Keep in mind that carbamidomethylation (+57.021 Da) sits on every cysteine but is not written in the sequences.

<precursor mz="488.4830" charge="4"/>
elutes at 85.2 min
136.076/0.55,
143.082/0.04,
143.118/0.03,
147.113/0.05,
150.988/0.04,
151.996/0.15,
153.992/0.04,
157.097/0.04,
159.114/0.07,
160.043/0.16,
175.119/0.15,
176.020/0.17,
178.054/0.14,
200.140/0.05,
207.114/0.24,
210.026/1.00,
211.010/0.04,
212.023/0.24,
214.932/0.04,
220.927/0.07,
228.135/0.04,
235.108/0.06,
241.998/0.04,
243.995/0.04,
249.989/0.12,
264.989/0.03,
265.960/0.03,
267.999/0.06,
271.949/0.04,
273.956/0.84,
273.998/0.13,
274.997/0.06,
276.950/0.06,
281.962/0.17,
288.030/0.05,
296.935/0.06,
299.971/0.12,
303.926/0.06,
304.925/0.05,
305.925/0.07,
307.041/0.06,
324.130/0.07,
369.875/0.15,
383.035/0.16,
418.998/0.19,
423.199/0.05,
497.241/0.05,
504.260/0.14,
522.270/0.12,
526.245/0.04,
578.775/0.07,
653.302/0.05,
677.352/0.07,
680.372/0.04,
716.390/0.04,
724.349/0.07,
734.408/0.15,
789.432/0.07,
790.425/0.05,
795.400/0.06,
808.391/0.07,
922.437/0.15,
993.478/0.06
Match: EGHVVMAAYANMSDEAKK
Match probability: 0.99
PTMs: none | Chemical formula: C82H131N23O28S2 | Calculated monoisotopic mass: 1949.8975 Da | Error: +2.7 ppm | Residues the ladder does not order: E1-H3, S13-K17
Annotation: 136.076 is imm Y, 147.113 is y_1, 324.130 is b_3, 423.199 is b_4, 497.241 is y_9(2+), 504.260 is b_5-H2O, 522.270 is b_5, 578.775 is y_10(2+), 653.302 is b_6, 677.352 is y_6, 724.349 is b_7, 795.400 is b_8, 808.391 is y_7, 922.437 is y_8, 993.478 is y_9

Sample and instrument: Peptides were produced with trypsin as the protease. The instrument in this experiment was Q Exactive.